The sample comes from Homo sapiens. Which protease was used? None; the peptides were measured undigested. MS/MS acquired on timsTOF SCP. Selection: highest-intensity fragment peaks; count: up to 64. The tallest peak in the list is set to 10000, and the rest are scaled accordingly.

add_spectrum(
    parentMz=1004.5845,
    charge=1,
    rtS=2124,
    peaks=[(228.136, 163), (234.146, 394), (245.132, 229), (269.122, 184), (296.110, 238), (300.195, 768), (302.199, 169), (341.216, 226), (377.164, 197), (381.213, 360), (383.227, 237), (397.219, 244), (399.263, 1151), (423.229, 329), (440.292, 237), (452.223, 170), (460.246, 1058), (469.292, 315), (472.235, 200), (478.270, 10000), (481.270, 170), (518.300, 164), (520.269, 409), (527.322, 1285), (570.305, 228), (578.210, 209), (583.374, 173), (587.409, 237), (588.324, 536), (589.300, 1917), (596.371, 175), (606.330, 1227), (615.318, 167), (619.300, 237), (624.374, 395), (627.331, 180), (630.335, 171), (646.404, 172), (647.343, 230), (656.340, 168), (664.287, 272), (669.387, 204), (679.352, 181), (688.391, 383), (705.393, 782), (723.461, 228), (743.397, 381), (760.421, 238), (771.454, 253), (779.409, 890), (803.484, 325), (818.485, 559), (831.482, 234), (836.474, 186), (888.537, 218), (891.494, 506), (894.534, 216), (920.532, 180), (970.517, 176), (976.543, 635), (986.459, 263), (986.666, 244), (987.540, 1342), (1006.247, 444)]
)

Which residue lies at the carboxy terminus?
Lysine, K.

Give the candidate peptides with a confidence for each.
SVIVQPFSK
Confidence: near certain

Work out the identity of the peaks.
y4 = 478.270, y5-NH3 = 589.300, b5 = 527.322, y5 = 606.330, b4 = 399.263, y6 = 705.393, b3 = 300.195, y7 = 818.485, y5-H2O = 588.324, b6 = 624.374, y2 = 234.146, y3 = 381.213, b7 = 771.454, int(VIVQ) = 440.292, int(PF) = 245.132, int(IVQ) = 341.216, int(VQ) = 228.136

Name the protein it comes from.
Zinc finger protein 280D (ZNF280D, Q6N043), residues 118 to 126.

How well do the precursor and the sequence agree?
That is an error of +7.0 ppm, since the calculated m/z is 1004.5775.

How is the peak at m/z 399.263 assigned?
The annotation at m/z 399.263 is b4, which stands for the first 4 residues (SVIV), charge 1+.

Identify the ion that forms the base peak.
m/z 478.270 represents y4, namely the last 4 residues (PFSK), charge 1+.